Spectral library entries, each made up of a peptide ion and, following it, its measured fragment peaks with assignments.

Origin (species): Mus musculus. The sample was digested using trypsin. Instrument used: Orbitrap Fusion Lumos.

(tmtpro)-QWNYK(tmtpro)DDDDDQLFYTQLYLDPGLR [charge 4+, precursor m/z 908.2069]
120.080;12 [imm(F)]
136.075;15 [imm(Y)]
155.081;3 [int PG]
159.091;2 [imm(W)]
169.133;2
175.119;8 [y1]
197.128;2
227.102;4
230.113;4 [int TQ]
230.170;5
249.159;2
265.117;2 [int YT]
268.165;3 [int PGL]
283.144;2
305.214;6 [cleaved tag]
323.225;2
326.171;3 [int LDP]
388.288;4
413.758;2
425.250;11 [y4-17]
430.208;2
433.272;13 [b1]
442.276;100 [y4]
451.320;6
529.276;2
555.357;2
557.303;3 [y5]
565.362;2
619.352;5 [b2]
622.383;4
670.387;3 [y6]
693.420;8
719.399;2
733.394;6 [b3]
741.420;11
833.450;14 [y7]
854.504;8
862.477;4
896.454;2 [b4]
925.540;6
946.535;7 [y8]
982.563;7
1007.968;2 [b11-17^2+]
1074.592;5 [y9]
1096.604;16
1133.059;2
1171.503;2
1175.641;5 [y10]
1300.765;3 [a5]
1322.700;5
1328.758;13 [b5]
1338.702;4 [y11]
1443.785;6 [b6]
1558.813;7 [b7]
1673.837;4 [b8]
1788.866;6 [b9]
1885.876;4 [b10-18]
1903.891;30 [b10]
1920.909;2
2003.954;8 [a11]
2031.949;40 [b11]
2117.036;5 [a12]
2145.033;19 [b12]
2292.101;7 [b13]
Match confidence: 0.99

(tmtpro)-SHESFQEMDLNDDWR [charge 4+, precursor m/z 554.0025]
110.071;16 [imm(H)]
120.080;14 [imm(F)]
136.075;5
158.092;6 [y1-17]
159.091;13 [imm(W)]
175.118;23 [y1]
197.103;6
201.123;6
208.071;6
225.098;36
230.170;16
305.214;21 [cleaved tag]
323.224;45
327.145;7
328.114;6
344.171;9 [y2-17]
354.140;10 [int HES]
361.198;100 [y2]
388.287;8
390.303;5
418.298;17
451.319;40
476.224;14 [y3]
505.330;9
533.299;10
552.367;27
580.361;5
591.252;16 [y4]
636.370;5
665.452;5
688.267;15 [y5-17]
695.481;7
705.294;31 [y5]
716.262;7
745.379;12 [b4]
745.494;9
765.411;5
796.415;8
801.352;5 [y6-17]
818.377;5 [y6]
851.603;5
864.452;12 [a5]
892.447;10 [b5]
909.474;21
916.378;8 [y7-17]
925.458;5
933.404;6 [y7]
949.431;5
950.557;12
952.434;6
995.474;6
1020.505;31 [b6]
1106.680;16
1121.552;6 [a7]
1132.526;7 [b7-17]
1149.548;37 [b7]
1171.524;8
1277.822;7
1280.834;7
1284.848;19
1395.615;19 [b9]
1438.965;55
1503.964;12
1596.091;26
Match confidence: 0.99